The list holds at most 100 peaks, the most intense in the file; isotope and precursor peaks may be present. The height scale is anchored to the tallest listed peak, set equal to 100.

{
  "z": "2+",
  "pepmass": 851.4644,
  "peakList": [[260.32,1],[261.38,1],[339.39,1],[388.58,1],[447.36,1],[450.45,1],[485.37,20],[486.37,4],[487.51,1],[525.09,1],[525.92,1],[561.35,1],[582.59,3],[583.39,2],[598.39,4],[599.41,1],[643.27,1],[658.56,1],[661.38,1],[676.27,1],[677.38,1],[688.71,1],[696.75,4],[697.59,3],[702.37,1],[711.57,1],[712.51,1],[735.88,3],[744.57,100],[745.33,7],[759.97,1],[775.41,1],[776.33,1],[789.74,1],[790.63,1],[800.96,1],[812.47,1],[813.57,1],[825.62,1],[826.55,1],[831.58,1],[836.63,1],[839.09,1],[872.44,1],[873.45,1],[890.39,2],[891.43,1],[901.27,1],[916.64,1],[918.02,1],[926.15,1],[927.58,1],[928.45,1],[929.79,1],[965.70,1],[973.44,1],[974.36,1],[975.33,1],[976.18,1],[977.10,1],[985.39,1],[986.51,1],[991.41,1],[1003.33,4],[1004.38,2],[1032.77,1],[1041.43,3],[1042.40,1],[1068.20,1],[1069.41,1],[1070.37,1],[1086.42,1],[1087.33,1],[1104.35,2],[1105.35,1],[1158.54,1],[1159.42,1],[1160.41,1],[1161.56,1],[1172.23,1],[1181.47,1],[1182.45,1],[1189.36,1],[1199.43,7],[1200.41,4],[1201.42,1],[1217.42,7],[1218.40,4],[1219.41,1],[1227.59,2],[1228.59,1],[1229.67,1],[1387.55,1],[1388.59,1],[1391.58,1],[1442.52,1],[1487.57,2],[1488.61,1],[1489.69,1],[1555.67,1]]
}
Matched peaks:
485.37 → y4
598.39 → y5
1041.43 → y9
1487.57 → y12
744.57 → y12(2+)
1217.42 → b10
1199.43 → b10-H2O
486.37 → y4 M+1
599.41 → y5 M+1
1042.40 → y9 M+1
1218.40 → b10 M+1
1488.61 → y12 M+1
Match: TLPYWNDTIIPQLK (confidence 90%)
PTMs: none
Precursor mass error: +0.3 ppm
Share of listed intensity explained: 67%
Precursor neutral mass: 1700.914 Da
Order taken from the database: T1-L2, P3-W5, N6-I9, P11-K14

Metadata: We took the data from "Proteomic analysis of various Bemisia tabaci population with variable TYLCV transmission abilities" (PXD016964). Sample species: Bemisia tabaci. Recorded for this sample: material: whole adult insects; medium: cotton seedlings. Proteins were proteolysed with trypsin. Data acquired on LTQ Orbitrap Velos. Expect fragment mass errors of up to 0.5 m/z.